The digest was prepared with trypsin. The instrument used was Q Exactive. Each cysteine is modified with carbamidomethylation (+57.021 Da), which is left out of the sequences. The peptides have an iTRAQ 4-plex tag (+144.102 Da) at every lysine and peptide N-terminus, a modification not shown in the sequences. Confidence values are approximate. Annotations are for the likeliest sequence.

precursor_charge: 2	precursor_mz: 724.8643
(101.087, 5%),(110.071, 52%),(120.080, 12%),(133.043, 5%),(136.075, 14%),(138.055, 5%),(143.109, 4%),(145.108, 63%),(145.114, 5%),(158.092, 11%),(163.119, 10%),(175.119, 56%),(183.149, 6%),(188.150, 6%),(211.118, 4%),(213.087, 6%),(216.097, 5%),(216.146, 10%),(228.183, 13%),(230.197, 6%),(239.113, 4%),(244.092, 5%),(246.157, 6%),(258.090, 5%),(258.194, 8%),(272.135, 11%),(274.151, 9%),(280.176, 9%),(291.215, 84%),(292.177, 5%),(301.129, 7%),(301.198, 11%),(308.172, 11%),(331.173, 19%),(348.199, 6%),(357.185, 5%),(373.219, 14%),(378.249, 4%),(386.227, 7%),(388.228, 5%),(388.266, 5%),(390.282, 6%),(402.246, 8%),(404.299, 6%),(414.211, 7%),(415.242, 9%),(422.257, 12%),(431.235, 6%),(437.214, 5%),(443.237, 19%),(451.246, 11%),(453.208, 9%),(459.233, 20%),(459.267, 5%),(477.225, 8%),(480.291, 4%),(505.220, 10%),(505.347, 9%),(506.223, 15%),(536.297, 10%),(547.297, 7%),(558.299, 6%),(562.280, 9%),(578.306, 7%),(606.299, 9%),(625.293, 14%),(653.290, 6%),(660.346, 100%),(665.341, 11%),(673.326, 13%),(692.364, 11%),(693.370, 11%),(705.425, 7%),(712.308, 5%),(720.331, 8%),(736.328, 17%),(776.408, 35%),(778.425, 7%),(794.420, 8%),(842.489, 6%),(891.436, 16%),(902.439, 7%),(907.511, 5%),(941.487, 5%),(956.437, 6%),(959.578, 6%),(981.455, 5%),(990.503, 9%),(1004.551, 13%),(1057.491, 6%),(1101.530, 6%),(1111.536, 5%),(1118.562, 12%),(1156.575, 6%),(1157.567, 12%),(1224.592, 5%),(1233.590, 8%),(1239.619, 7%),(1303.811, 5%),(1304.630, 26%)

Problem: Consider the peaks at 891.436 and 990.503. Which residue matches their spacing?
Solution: Gap: 99.067 | Match: valine (V) | Residue mass: 99.068

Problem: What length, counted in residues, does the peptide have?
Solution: Length: 11 residues.

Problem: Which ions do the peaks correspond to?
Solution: 175.12 -> y1 +R; 547.30 -> y4 +QLM; 776.41 -> y6 +TQ; 891.44 -> y7 +D; 990.50 -> y8 +V; 1118.56 -> y9 +Q; 1233.59 -> y10 +D; 216.15 -> b1 +A; 331.17 -> b2 +D; 459.23 -> b3 +Q; 558.30 -> b4 +V; 673.33 -> b5 +D; 902.44 -> b7 +TQ; 158.09 -> y1-NH3; 437.21 -> y7-H2O²⁺; 1101.53 -> y9-NH3; 188.15 -> a1; 431.24 -> a3; 145.11 -> tag ion

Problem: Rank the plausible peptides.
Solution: ADQVDTQQLMR (99%)

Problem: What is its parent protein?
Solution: EH domain-containing protein 4 (Ehd4, Q9EQP2), residues 224 to 234.

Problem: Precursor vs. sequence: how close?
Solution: The expected m/z is 724.8678, making the error -4.9 ppm.

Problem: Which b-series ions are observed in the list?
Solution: b1, b2, b3, b4, b5 and b7.